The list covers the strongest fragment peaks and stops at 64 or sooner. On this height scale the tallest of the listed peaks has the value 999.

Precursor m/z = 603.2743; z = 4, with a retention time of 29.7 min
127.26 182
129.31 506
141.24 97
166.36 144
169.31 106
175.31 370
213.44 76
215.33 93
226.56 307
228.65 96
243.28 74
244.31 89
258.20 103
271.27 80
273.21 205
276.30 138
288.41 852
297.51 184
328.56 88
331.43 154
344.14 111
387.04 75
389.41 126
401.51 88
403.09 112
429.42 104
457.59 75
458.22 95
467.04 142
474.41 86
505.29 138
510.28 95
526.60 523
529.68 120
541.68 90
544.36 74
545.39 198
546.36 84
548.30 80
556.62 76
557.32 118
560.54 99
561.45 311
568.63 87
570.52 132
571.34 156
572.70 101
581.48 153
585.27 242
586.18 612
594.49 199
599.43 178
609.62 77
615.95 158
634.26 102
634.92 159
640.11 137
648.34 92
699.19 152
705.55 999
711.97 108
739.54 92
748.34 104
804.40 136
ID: APKPDGPGGGPGGSHMGGNYGDDRR isolated at M+1 [0.85]
PTMs: none; Molecular formula: C98H149N35O35S; Monoisotopic mass: 2408.0676 Da; Cleavages seen: 6 of 24; Observed mass: 2409.068 Da (M+1 peak); Order not shown by the fragments: A1-P2, P4-G9, G10-G21
Fragment annotation: y1 at 175.31 | y2 at 331.43 | y4 at 561.45 | b2 at 169.31 | b3 at 297.51 | b9(2+) at 389.41 | y3-NH3 at 429.42 | y4-NH3 at 544.36 | a2 at 141.24

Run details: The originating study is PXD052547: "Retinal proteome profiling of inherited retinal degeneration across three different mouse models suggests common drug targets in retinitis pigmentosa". Source species: Mus musculus. Conditions of this sample: material: retina; genotype: RhoP23H/WT heterozygous; health: retinitis pigmentosa model (autosomal dominant). For digestion, trypsin was used. Fragmentation: HCD; instrument: Orbitrap Fusion Lumos. Fragment m/z values are accurate only to about 0.5.